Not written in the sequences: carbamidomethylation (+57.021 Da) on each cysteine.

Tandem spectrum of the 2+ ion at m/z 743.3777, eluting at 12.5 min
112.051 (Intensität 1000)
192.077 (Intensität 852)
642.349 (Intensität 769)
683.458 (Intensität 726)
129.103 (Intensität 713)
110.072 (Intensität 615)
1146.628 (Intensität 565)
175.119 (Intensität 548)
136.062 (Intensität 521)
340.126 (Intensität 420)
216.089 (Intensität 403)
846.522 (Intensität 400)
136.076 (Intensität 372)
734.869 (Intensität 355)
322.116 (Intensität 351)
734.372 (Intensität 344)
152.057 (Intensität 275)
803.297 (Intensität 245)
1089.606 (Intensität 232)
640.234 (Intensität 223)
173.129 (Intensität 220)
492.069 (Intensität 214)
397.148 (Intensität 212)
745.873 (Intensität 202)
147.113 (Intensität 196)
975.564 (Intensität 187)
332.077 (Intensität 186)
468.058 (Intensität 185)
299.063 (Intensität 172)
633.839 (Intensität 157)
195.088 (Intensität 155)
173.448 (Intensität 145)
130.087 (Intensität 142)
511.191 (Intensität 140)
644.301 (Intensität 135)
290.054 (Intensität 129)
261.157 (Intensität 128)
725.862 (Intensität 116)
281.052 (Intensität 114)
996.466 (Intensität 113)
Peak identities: y1 +R = 175.119, y6 = 683.458, y7 +Y = 846.522, y8 +E = 975.564, y9 +N = 1089.606, y10 +G = 1146.628, y11²⁺ +H = 642.349, b3 +SDH = 340.126, b4 +G = 397.148, b5 +N = 511.191, b6 +E = 640.234, b7 +Y = 803.297, y11-NH3²⁺ = 633.839, b3-H2O = 322.116, p-H2O²⁺ = 734.372, p-NH3²⁺ = 734.869, int(HG) = 195.088, imm(H) = 110.072, imm(Y) = 136.076
Ranking:
* SDHGNEYPVALKR, 99%
Mass error: +2.5 ppm | Explained intensity: 53% | Backbone bonds with an ion: 7 of 12 | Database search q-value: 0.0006 | Order taken from the database: S1-D2, P8-K12

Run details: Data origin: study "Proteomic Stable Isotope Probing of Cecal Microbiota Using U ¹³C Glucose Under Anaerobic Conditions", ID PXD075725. Proteolysis was carried out with trypsin. Note that the data were acquired on Orbitrap Fusion Lumos with HCD fragmentation.